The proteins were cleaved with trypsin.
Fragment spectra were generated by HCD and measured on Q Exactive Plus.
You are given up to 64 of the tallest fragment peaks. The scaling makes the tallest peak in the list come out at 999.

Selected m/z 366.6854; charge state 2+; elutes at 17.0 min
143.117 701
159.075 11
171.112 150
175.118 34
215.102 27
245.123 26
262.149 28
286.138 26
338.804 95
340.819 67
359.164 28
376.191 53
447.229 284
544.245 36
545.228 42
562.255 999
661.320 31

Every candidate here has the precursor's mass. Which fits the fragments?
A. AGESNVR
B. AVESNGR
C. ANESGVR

B, peptide AVESNGR.

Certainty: 90%
Peak labels: 143.117 a2, 171.112 b2, 175.118 y1, 544.245 y5-H2O, 545.228 y5-NH3, 562.255 y5, 661.320 y6